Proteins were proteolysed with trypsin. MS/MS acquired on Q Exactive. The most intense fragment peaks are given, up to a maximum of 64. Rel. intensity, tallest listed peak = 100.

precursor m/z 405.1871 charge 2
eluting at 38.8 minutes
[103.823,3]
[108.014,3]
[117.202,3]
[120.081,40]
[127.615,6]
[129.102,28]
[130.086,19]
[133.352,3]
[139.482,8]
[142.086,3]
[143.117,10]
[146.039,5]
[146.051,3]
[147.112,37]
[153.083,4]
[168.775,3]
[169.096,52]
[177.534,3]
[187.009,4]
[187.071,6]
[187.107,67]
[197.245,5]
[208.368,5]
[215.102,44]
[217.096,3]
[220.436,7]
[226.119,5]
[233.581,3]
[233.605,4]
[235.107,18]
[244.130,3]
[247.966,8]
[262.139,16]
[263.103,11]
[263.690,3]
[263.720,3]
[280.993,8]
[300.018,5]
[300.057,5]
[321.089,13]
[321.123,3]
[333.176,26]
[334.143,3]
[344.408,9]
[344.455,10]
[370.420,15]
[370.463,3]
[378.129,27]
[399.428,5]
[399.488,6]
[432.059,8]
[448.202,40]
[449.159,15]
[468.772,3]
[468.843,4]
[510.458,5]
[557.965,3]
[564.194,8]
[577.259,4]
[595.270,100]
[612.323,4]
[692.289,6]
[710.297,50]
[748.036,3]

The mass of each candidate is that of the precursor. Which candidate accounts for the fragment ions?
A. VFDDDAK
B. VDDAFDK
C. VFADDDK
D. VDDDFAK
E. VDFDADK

VDFDADK, listed as E. b and y ion matches: 4 for A, 5 for B, 3 for C, 4 for D and 7 for E.

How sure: very strong, 99%
Fragment annotation: 120.081 (Imm-F); 129.102 (y1-H2O+); 130.086 (y1-NH3+); 147.112 (y1+); 187.071 (internal DA); 187.107 (a2+); 215.102 (b2+); 235.107 (internal DF-CO); 244.130 (y2-H2O+); 262.139 (y2+); 263.103 (internal DF); 333.176 (y3+); 378.129 (internal DFD); 448.202 (y4+); 577.259 (y5-H2O+); 595.270 (y5+); 692.289 (y6-H2O+); 710.297 (y6+)